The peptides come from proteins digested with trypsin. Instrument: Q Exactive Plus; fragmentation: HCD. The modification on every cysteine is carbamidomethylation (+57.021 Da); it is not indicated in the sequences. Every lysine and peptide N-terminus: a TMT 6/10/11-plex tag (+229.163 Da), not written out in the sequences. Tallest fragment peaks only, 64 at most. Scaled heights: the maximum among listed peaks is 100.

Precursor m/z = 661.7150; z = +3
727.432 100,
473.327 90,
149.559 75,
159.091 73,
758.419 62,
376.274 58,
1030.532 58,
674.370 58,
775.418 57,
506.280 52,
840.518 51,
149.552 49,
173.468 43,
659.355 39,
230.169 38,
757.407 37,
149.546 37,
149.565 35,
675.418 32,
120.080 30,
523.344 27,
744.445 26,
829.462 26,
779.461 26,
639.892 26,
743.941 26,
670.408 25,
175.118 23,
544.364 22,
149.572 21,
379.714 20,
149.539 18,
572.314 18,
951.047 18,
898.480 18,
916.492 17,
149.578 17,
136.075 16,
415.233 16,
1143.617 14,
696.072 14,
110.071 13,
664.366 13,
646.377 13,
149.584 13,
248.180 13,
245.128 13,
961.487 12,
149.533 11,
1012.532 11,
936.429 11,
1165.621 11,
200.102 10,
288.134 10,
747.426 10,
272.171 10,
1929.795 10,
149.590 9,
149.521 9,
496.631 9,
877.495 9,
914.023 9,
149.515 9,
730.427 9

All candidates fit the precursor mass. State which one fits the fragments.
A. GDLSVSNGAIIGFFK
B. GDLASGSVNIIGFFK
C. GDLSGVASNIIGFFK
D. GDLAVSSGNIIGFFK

Select C (GDLSGVASNIIGFFK). Compare the matched b and y ions: 7 for A, 8 for B, 11 for C and 8 for D.

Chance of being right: 99%
Peak annotations:
120.080  imm F
230.169  tag ion
376.274  y1
523.344  y2
659.355  b5
670.408  y3
727.432  y4
730.427  a6
758.419  b6
829.462  b7
840.518  y5
898.480  b8-H2O
916.492  b8
1012.532  b9-H2O
1030.532  b9
1143.617  b10